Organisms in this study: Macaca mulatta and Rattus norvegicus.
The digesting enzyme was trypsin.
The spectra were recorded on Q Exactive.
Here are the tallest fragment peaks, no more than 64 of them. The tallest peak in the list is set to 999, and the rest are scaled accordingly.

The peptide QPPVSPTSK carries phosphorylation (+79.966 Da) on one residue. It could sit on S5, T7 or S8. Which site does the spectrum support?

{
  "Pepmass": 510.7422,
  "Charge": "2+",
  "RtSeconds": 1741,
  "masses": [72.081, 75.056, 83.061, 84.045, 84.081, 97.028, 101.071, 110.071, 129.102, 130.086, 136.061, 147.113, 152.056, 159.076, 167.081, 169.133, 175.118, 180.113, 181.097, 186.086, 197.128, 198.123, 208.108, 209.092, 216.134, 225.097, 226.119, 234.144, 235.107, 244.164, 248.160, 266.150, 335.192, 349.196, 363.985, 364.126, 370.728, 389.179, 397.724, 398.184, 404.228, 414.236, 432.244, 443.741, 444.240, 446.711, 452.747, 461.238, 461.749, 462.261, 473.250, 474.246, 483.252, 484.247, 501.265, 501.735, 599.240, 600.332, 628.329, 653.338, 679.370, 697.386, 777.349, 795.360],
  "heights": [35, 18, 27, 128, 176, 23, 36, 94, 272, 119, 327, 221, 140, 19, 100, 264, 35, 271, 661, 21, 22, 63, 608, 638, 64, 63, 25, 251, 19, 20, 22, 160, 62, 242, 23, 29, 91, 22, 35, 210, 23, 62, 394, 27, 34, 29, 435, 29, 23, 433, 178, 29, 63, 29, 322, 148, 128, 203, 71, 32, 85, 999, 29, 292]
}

Localization to S5 is in line with y3 at 335.192 and y4 at 432.244; localization to T7 is not. The site that agrees with y2 at 234.144, y3 at 335.192 and y4 at 432.244 is S5 and not S8. Site = S5; peptide = QPPVS[+79.9663]PTSK.

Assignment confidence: 0.99
Identified fragments: y7-H3PO4 697.386 | b2-NH3 209.092 | b2-H2O 208.108 | y4 432.244 | y5-H3PO4 501.265 | y7 795.360 | y1-H2O 129.102 | int PV-CO 169.133 | y2 234.144 | y7-H3PO4²⁺ 349.196 | y1 147.113 | y7²⁺ 398.184 | y6-H3PO4 600.332 | immonium K-NH3 84.081 | precursor-H2O²⁺ 501.735 | immonium Q-NH3 84.045 | y5 599.240 | y1-NH3 130.086 | y2-H2O 216.134 | a2 198.123 | y3 335.192 | y4-H2O 414.236 | a1 101.071 | immonium V 72.081 | y8-H3PO4²⁺ 397.724 | y8²⁺ 446.711 | int PVS[+79.9663] 364.126 | y7-H2O 777.349 | b2 226.119 | precursor-H3PO4²⁺ 461.749 | b4-H2O 404.228 | int PV 197.128 | y7-H2O²⁺ 389.179